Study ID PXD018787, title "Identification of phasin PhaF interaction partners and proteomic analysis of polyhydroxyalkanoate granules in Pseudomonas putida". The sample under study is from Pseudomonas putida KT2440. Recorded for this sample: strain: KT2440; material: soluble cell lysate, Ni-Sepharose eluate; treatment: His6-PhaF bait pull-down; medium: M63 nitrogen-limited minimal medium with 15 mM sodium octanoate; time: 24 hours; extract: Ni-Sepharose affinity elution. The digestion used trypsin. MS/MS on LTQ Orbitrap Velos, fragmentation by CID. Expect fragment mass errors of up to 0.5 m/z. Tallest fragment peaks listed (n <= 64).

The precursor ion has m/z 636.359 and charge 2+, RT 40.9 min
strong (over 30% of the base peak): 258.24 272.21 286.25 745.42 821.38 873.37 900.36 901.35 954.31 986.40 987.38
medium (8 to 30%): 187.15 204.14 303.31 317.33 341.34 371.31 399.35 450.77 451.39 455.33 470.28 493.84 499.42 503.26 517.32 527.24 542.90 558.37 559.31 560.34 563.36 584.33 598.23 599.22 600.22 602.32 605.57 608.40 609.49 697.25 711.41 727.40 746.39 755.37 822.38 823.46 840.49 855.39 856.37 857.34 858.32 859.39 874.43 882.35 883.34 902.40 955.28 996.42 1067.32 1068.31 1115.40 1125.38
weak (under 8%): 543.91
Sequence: [Carbamidomethyl]-VEIQLDKIEK
Assignment confidence: more likely than not, 80%
Other possibilities: nothing close
Measured neutral mass: 1270.703 Da
Assignments:
y4 517.32
y6 745.42
y7 873.37
y8 986.40
y8 2+ 493.84
y9 1115.40
y9 2+ 558.37
b2 286.25
b3 399.35
b4 527.24
b6 755.37
b7 883.34
b8 996.42
b9 1125.38
y7-NH3 856.37
a2 258.24
y6-H2O or a6 727.40
y7-H2O or a7 855.39
y6 M+1 746.39
y7-NH3 M+1 857.34
y7 M+1 874.43
y8 M+1 987.38